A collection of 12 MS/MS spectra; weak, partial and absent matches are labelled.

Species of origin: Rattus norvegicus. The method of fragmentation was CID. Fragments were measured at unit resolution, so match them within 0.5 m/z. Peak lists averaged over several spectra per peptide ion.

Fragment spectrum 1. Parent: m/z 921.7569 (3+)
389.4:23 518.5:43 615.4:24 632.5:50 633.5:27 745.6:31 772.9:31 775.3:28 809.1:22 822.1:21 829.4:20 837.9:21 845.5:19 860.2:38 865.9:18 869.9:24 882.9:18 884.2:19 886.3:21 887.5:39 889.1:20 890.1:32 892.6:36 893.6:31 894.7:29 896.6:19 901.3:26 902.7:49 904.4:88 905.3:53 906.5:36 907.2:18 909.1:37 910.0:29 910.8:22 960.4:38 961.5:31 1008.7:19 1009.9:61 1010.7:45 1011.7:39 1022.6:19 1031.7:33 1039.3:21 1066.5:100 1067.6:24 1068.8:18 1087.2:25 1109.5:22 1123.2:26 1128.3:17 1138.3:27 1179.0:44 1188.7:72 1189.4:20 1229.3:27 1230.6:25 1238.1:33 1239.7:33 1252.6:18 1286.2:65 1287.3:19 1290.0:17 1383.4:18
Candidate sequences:
1. APPTYDTVM[Oxidation]EMEYLDM[Oxidation]VLNETLR (prob. 0.75)
2. APPTYDTVMEM[Oxidation]EYLDM[Oxidation]VLNETLR (prob. 0.10)
3. something else (prob. 0.15)
Fragment annotation (best match):
1066.5: b18^2
1286.2: b22-H2O^2
1009.9: y16^2 or b17^2
632.5: y5
518.5: y4
960.4: y15^2 or b16^2
772.9: b13^2
745.6: y6
633.5: y5 isotope
615.4: y5-NH3
389.4: y3
822.1: y13^2
829.4: b14^2
845.5: b8
1252.6: b11

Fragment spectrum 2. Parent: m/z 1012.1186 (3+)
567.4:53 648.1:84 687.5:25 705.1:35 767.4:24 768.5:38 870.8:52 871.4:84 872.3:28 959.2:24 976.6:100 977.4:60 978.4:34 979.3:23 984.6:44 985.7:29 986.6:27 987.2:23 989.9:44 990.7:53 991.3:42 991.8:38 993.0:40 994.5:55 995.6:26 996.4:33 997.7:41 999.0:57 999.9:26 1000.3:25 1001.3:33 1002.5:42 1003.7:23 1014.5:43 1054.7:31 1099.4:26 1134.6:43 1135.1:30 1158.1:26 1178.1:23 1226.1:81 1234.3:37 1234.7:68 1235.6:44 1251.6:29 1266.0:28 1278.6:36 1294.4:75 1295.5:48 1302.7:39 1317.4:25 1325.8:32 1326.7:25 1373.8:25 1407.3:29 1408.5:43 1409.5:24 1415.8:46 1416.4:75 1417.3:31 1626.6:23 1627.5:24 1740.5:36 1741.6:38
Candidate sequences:
1. AAFFVALDEDSHC[Carbamidomethyl]YNPDDEASLSLYGK (prob. 0.90)
Mods: carbamidomethylation on C13; Calculated monoisotopic mass: 3033.3338 Da; Stretches of unproven order: A1-L7, D8-Y14, P16-D17, D18-E19, S23-Y25, G26-K27
Fragment annotation:
976.6: b17^2
1416.4: b25^2
1294.4: y12
1234.7: b22^2
567.4: y5
870.8: b15^2
1295.5: y12 isotope
1134.6: b20^2
1408.5: y13
1741.6: b15 isotope
1740.5: b15
705.1: y13^2
1158.1: y20^2
1099.4: b19^2
1627.5: b14 isotope
1409.5: y13 isotope
767.4: y7
1626.6: b14
1178.1: b21^2

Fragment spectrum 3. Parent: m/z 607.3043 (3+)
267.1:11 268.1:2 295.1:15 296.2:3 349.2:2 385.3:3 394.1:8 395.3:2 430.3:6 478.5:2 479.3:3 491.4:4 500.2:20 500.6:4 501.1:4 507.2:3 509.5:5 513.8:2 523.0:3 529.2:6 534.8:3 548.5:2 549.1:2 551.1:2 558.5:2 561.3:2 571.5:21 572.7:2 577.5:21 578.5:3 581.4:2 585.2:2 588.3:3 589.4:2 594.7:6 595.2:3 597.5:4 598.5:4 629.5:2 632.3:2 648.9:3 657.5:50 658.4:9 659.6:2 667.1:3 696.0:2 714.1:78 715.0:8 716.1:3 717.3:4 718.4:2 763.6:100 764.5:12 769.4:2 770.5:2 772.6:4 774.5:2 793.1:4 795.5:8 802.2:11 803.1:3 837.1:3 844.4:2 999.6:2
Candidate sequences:
1. FFVLC[Carbamidomethyl]GDLVHAMPGTR (prob. 0.99)
Mods: carbamidomethylation on C5; Calculated monoisotopic mass: 1818.8909 Da; Stretches of unproven order: G6-D7, L8-A11, P13-R16
Fragment annotation:
763.6: y14^2
714.1: y13^2
657.5: y12^2
577.5: y11^2
295.1: b2
267.1: a2
394.1: b3
430.3: y4
491.4: y9^2
837.1: y15^2
507.2: b4
561.3: y5
696.0: b12^2
395.3: b3 isotope

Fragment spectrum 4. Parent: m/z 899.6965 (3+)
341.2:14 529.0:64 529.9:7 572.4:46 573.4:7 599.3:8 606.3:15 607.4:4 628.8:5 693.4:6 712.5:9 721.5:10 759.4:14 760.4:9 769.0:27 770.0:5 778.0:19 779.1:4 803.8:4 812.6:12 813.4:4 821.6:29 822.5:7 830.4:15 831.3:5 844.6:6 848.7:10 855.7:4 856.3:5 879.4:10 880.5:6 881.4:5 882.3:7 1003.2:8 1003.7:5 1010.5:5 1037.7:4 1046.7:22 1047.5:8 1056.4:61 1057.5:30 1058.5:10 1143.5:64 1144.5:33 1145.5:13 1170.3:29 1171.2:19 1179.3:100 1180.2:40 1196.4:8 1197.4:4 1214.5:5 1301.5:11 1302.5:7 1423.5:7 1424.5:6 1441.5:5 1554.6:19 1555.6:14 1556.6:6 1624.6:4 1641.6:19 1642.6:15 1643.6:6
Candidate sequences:
1. GGPEPPASGEMDDNSLSPEAC[Carbamidomethyl]YEC[Carbamidomethyl]K (prob. 0.90)
Mods: carbamidomethylation on C21 and carbamidomethylation on C24; Calculated monoisotopic mass: 2696.0676 Da; Stretches of unproven order: G1-E4, P5-A7, G9-E10, D12-S15, P18-E19, Y22-K25
Fragment annotation:
1179.3: y21^2
529.0: y8^2
1143.5: y9
1056.4: y8
572.4: y9^2
1144.5: y9 isotope
1057.5: y8 isotope
821.6: b17^2
769.0: b16-H2O^2
1046.7: y18^2
1641.6: b17
778.0: b16^2 or y13-H2O^2
1554.6: b16 or y13-H2O
830.4: y6
1642.6: b17 isotope
606.3: b7
759.4: y5
341.2: b4
812.6: b17-H2O^2
721.5: b15^2
879.4: b10
760.4: y5 isotope
712.5: b15-H2O^2
599.3: y4
1003.2: y17^2
1423.5: b15-H2O
693.4: b8
844.6: y14^2
1424.5: b15-H2O isotope
880.5: b10 isotope
1441.5: b15
831.3: y6 isotope
1010.5: b11
628.8: y10^2
607.4: b7 isotope

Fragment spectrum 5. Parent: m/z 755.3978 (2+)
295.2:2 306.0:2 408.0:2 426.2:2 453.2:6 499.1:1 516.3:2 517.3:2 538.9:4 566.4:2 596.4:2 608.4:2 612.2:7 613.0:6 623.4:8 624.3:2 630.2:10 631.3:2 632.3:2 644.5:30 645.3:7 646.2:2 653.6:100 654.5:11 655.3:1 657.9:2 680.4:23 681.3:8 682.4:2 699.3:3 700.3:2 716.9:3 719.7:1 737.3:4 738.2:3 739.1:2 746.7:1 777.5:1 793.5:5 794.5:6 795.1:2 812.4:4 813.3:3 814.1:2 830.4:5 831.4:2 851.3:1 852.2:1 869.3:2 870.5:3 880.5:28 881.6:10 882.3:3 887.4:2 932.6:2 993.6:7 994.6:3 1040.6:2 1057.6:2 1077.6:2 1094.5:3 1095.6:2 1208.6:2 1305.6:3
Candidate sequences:
1. GFPNTISIGGLFMR (prob. 0.99)
Mods: none; Calculated monoisotopic mass: 1508.7810 Da; Stretches of unproven order: G1-F2, P3-N4, F12-R14
Fragment annotation:
653.6: y12^2
644.5: y12-H2O^2
880.5: y8
680.4: y6
630.2: b6
881.6: y8 isotope
623.4: y5
681.3: y6 isotope
612.2: b6-H2O
993.6: y9
453.2: y3
793.5: y7
830.4: b8
812.4: b8-H2O
699.3: b7-H2O
870.5: b9-NH3
994.6: y9 isotope
1094.5: y10
1305.6: y12
631.3: b6 isotope
566.4: y4
517.3: b5
1077.6: y10-NH3
1057.6: b11
624.3: y5 isotope
831.4: b8 isotope
1095.6: y10 isotope

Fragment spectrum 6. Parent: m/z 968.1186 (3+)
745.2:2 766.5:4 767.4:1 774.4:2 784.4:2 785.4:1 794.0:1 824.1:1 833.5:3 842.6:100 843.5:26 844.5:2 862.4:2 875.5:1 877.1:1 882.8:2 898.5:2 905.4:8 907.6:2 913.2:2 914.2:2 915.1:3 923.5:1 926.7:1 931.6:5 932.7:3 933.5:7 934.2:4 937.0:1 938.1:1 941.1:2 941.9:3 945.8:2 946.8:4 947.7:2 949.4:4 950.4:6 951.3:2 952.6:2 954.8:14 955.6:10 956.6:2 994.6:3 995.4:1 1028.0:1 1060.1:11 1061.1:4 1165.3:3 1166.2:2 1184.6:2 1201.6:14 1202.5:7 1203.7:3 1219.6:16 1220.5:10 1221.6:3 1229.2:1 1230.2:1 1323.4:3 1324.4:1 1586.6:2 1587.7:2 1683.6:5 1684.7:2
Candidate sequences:
1. EQSTKPIPLPQPPPC[Carbamidomethyl]EGDNDEEEPAK (prob. 0.90)
Mods: carbamidomethylation on C15; Calculated monoisotopic mass: 2901.3338 Da; Stretches of unproven order: E1-Q2, S3-I7, P8-L9, P10-Q11, P12-K26
Fragment annotation:
842.6: y15^2
1219.6: b11
1201.6: b11-H2O
954.8: y17^2
1060.1: y19^2
1220.5: b11 isotope
1683.6: y15
766.5: b7-H2O
1323.4: y24^2
994.6: b9
784.4: b7
1684.7: y15 isotope
785.4: b7 isotope
995.4: b9 isotope
767.4: b7-H2O isotope

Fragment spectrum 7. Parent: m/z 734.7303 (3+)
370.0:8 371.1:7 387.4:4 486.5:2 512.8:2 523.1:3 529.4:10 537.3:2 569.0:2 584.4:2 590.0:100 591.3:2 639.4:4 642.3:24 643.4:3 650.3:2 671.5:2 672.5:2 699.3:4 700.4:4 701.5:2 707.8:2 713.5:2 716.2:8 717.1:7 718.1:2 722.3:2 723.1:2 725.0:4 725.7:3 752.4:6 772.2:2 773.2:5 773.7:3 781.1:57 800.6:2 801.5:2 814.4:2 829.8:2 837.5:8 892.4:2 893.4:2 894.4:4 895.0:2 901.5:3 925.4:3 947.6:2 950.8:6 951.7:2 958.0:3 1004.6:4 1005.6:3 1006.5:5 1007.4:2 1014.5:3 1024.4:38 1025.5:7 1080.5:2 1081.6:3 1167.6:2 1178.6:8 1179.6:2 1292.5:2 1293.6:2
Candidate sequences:
1. AVDQDLGPEVPPENVLGALLR (prob. 0.90)
Mods: none; Calculated monoisotopic mass: 2201.1692 Da; Stretches of unproven order: A1-Q4, D5-G7, P8-E9, P12-L16, G17-A18
Fragment annotation:
590.0: y11^2
781.1: y15^2 or b15^2
1024.4: b10
642.3: b6 or y6
529.4: y5
1178.6: y11
1025.5: b10 isotope
752.4: y14^2
699.3: b7
639.4: y12^2
1014.5: b20^2
925.4: b9
958.0: b19^2
901.5: b18^2
1081.6: y10
1179.6: y11 isotope
512.8: b10^2
895.0: y17^2

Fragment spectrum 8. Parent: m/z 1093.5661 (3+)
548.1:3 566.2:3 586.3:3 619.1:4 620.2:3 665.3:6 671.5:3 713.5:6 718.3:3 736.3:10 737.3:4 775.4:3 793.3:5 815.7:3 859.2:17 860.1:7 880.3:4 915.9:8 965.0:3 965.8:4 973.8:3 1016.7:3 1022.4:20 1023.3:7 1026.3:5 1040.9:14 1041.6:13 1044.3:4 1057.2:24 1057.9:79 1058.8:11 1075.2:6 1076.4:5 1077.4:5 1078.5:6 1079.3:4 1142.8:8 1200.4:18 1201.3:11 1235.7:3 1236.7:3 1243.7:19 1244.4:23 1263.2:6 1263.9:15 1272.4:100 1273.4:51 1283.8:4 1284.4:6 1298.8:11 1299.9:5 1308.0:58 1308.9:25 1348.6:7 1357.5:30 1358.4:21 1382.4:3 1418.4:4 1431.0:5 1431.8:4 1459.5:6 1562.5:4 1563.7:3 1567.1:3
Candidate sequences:
1. DVFGFVAGSDQLNVISC[Carbamidomethyl]QGLSQSRPGISLVK (prob. 0.99)
Mods: carbamidomethylation on C17; Calculated monoisotopic mass: 3277.6765 Da; Stretches of unproven order: D1-F3, V14-I15, C17-Q18, G19-R24, P25-K31
Fragment annotation:
1272.4: y24^2
1308.0: y25^2
1357.5: y26^2
1022.4: y19^2 or y29^3
1243.7: y23^2
1200.4: y22^2
859.2: y16^2
1298.8: y25-H2O^2
736.3: b7
1142.8: y21^2
1459.5: y28^2
713.5: y7
1078.5: y20^2
665.3: b6
793.3: b8
1431.0: y27^2
737.3: b7 isotope
1283.8: b24^2
880.3: b9
1236.7: b12
815.7: y15^2
965.0: y18^2
566.2: b5
718.3: b7-H2O
671.5: y13^2
775.4: b8-H2O

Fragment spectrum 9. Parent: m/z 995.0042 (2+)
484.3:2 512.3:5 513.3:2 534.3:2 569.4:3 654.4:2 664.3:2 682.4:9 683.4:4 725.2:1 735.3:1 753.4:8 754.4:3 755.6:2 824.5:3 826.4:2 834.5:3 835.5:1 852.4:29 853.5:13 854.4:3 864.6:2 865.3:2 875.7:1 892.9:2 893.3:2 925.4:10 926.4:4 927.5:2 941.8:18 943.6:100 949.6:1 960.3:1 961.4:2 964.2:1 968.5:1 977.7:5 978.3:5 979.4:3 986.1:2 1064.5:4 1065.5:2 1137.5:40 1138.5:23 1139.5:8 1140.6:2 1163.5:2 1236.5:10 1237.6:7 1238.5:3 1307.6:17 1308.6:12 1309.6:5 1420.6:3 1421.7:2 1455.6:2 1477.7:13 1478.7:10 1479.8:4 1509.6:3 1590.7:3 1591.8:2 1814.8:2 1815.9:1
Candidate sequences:
1. GFGHIGIAVPDVYEAC[Carbamidomethyl]KR (prob. 0.99)
Mods: carbamidomethylation on C16; Calculated monoisotopic mass: 1987.9938 Da; Stretches of unproven order: G1-H4, P10-D11, Y13-E14, A15-K17
Fragment annotation:
1137.5: y9
852.4: b9
1138.5: y9 isotope
1307.6: y11
1477.7: y13
853.5: b9 isotope
1478.7: y13 isotope
925.4: y7
1236.5: y10
682.4: b7
753.4: b8
1237.6: y10 isotope
512.3: b5
926.4: y7 isotope
1064.5: b11
683.4: b7 isotope
834.5: b9-H2O
754.4: b8 isotope
1420.6: y12
824.5: a9
1590.7: y14
826.4: y6
1591.8: y14 isotope
534.3: y4
986.1: prec-H2O^2
664.3: b7-H2O
1065.5: b11 isotope
1421.7: y12 isotope
1814.8: b17
513.3: b5 isotope
1815.9: b17 isotope
835.5: b9-H2O isotope

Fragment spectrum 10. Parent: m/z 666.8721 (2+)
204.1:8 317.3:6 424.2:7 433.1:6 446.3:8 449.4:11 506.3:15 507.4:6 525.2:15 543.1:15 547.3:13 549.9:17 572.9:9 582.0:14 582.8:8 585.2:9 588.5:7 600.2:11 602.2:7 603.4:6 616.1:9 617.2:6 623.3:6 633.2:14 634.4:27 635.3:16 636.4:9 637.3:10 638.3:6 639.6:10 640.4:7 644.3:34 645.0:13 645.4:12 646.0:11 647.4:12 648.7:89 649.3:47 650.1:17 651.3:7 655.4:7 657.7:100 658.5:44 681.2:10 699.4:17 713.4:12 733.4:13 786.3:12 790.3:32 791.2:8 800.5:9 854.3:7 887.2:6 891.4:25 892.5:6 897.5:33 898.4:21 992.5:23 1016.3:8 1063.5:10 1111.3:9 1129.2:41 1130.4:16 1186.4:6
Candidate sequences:
1. GIVATTGVSTEIGK (prob. 0.99)
Mods: none; Calculated monoisotopic mass: 1331.7296 Da; Stretches of unproven order: G1-I2
Fragment annotation:
657.7: prec-H2O^2
790.3: y8
634.4: y6
891.4: y9
992.5: y10
699.4: b8
525.2: b6-H2O
543.1: b6
582.0: y12^2
547.3: y5
733.4: y7
786.3: b9
600.2: b7
1063.5: y11
791.2: y8 isotope
446.3: y4
1016.3: b11
204.1: y2
424.2: b5-H2O
892.5: y9 isotope
317.3: y3
1186.4: b13

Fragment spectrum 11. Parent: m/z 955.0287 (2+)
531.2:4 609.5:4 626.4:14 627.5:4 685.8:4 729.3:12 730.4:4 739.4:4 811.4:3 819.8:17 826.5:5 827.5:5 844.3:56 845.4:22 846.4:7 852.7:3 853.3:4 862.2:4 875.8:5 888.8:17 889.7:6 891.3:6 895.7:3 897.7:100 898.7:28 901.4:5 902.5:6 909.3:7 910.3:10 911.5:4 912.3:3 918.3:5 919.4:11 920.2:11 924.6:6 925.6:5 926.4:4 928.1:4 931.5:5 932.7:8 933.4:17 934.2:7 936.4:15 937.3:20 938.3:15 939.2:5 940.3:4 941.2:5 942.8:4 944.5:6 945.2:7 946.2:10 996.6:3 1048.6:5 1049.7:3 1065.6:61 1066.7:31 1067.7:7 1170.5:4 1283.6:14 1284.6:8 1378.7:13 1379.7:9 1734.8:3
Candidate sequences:
1. DATSRPTDNVLIPQLIR (prob. 0.99)
Mods: none; Calculated monoisotopic mass: 1908.0429 Da; Stretches of unproven order: A2-R5, P6-T7, N9-L11, P13-I16
Fragment annotation:
897.7: y16^2
1065.6: y9
844.3: b8
1066.7: y9 isotope
845.4: b8 isotope
1283.6: b12
626.4: y5
1378.7: y12
729.3: b7
946.2: prec-H2O^2
1379.7: y12 isotope
1284.6: b12 isotope
1048.6: y9-NH3
531.2: b5
627.5: y5 isotope
1170.5: b11
730.4: b7 isotope
739.4: y6
1734.8: b16
1049.7: y9-NH3 isotope

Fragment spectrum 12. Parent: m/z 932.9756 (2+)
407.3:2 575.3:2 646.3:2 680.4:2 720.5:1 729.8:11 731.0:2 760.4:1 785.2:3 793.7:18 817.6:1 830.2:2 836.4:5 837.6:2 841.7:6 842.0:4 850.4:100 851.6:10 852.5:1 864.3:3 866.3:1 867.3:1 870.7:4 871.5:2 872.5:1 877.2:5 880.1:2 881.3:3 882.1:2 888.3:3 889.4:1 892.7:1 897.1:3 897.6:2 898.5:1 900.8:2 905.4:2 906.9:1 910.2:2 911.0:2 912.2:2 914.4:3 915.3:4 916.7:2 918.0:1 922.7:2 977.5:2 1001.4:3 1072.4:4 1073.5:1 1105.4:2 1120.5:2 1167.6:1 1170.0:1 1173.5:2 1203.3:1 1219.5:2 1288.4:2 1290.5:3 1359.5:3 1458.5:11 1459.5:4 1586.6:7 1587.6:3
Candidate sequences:
1. AFAGDIANQLATDAVQIF (prob. 0.99)
Mods: none; Calculated monoisotopic mass: 1863.9367 Da; Stretches of unproven order: A1-I6, A7-Q9, D13-A14, I17-F18
Fragment annotation:
1458.5: b15
1586.6: b16
1459.5: b15 isotope
1072.4: b11
1001.4: b10
888.3: b9
1587.6: b16 isotope
1290.5: y12
1359.5: b14
864.3: y8
1173.5: b12
575.3: b6
1073.5: b11 isotope
889.4: b9 isotope